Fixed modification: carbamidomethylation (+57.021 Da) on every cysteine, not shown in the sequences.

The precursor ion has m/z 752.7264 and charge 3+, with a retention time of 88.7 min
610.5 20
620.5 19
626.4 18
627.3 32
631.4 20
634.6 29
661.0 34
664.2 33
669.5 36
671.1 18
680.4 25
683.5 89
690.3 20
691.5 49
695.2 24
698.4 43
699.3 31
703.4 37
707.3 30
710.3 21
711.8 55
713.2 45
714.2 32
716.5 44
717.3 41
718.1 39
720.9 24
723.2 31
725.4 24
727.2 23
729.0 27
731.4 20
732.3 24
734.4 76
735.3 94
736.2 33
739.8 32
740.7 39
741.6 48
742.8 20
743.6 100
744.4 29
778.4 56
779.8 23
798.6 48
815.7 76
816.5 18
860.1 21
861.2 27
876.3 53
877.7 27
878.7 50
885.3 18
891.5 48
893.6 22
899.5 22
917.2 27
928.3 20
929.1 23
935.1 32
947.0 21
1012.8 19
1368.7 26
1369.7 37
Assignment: VNQEGVAYYNNLINYLLQK
Probability: 90%
Chemical formula: C103H158N26O31
Bonds covered: 8 of 18
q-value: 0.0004
Observed mass: 2255.157 Da
Stretches of unproven order: V1-E4, G5-V6, Y8-L12, L17-K19
Peak identities:
664.2  y_5
778.4  y_6
891.5  y_7
779.8  y_12++
815.7  y_13++
893.6  y_15++
627.3  b_6
683.5  b_12++
739.8  b_13++
878.7  b_15++
935.1  b_16++
680.4  b_7-H2O
698.4  b_7 or y_11++

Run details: Peptides were generated by digestion with trypsin. Ions fragmented via CID. MS2 resolution: low (0.5 m/z tolerance).